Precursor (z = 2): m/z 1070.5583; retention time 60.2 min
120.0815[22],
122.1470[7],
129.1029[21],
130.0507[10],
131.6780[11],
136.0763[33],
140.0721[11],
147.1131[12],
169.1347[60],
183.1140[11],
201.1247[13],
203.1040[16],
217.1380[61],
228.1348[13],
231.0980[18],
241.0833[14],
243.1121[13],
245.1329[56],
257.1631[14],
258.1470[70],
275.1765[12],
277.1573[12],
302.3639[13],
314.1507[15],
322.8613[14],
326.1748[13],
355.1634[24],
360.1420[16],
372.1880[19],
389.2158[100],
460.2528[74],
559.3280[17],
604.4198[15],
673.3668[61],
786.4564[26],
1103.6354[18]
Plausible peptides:
* LMVTEEYIDFLLNVANQK (90%)
Modifications: none
Chemical formula: C97H154N22O30S
Precursor error: +4.6 ppm
From protein: tRNA wybutosine-synthesizing protein 3 homolog (TYW3, Q6IPR3)
Protein positions: 160-177
Taxon: Homo sapiens
Order not shown by the fragments: L1-M2, V3-L11
Assignments: 147.1131 [y1]; 275.1765 [y2]; 389.2158 [y3]; 460.2528 [y4]; 559.3280 [y5]; 673.3668 [y6]; 786.4564 [y7]; 245.1329 [b2]; 129.1029 [y1-H2O]; 257.1631 [y2-H2O]; 258.1470 [y2-NH3]; 372.1880 [y3-NH3]; 217.1380 [a2]; 183.1140 [int VT-H2O]; 201.1247 [int VT]; 203.1040 [int TE-CO]; 228.1348 [int LN]; 231.0980 [int TE]; 243.1121 [int NQ]; 277.1573 [int YI]; 360.1420 [int TEE]; 120.0815 [immonium F]; 136.0763 [immonium Y]

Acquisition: The biological material was derived from Homo sapiens. The proteins underwent trypsin digestion. Ions fragmented via HCD.